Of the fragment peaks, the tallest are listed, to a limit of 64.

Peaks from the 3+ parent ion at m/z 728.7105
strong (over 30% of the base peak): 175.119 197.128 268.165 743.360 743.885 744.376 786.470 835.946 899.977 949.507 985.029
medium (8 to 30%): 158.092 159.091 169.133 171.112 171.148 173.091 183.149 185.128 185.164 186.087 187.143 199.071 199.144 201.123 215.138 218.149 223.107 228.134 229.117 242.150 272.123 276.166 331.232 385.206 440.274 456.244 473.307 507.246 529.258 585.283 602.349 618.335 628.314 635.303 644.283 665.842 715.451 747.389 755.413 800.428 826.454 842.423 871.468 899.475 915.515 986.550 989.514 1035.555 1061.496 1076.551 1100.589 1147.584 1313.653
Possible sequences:
  N[Deamidated]GEKVDVVNGANAEAIEAAIAK, strong
Modifications: deamidation on N1
Calculated mass: 2183.1070 Da
Error: +1.2 ppm
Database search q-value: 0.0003
Protein's organism: Phaeodactylum tricornutum
Interpreted peaks: 743.360: b7 | 786.470: y8 | 842.423: b8 | 915.515: y9 | 602.349: y6 | 507.246: b10^2 | 218.149: y2 | 473.307: y5 | 201.123: y2-NH3 | 644.283: b6 | 986.550: y10 | 529.258: b5 | 1100.589: y11 | 635.303: b13^2 | 385.206: internal AEAI | 272.123: internal AEA | 331.232: y3

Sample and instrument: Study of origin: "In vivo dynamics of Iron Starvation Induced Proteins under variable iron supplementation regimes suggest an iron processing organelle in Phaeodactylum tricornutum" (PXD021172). Species of origin: Phaeodactylum tricornutum. Experimental condition: material: cells. Digestion enzyme: trypsin. Acquired on Q Exactive Plus.